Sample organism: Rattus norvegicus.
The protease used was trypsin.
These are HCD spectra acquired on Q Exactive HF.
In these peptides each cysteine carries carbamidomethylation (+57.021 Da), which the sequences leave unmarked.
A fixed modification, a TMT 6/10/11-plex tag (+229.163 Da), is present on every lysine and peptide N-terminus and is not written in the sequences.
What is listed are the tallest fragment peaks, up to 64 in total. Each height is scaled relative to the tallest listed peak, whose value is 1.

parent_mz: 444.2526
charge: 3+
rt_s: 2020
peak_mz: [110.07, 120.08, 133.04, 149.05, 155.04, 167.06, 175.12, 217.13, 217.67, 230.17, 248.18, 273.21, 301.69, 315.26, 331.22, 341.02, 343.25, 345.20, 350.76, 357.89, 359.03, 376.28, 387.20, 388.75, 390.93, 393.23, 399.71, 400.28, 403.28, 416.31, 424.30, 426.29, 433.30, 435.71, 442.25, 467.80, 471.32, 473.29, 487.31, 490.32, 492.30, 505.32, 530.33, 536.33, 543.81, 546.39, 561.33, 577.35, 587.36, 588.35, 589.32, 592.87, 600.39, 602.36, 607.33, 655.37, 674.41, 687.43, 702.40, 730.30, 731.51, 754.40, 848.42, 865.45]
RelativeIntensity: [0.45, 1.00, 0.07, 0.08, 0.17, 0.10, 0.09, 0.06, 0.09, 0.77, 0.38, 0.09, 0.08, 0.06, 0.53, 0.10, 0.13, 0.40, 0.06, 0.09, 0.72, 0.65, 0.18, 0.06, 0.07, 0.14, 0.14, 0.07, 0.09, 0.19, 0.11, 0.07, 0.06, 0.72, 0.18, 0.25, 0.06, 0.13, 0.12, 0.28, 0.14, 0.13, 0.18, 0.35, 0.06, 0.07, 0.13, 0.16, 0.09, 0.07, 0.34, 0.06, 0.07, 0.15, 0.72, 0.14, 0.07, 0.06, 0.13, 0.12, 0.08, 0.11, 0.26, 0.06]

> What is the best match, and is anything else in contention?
{"YVDFSNK": "99%"}

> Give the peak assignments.
y1+ = 376.28; y2+ = 490.32; y3+ = 577.35; b1+ = 393.23; b2+ = 492.30; b3+ = 607.33; b4+ = 754.40; y2-NH3+ = 473.29; b3-H2O+ = 589.32; imm. F = 120.08; tag ion = 230.17

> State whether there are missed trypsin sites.
No site was missed.

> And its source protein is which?
Angiotensin-converting enzyme (Ace, P47820), residues 811 to 817; the same sequence is also encoded elsewhere (other genes: 1).

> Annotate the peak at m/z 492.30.
At m/z 492.30 the ion is b2+, which denotes the first 2 residues (YV), charge 1+.

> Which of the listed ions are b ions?
b1, b2, b3 and b4.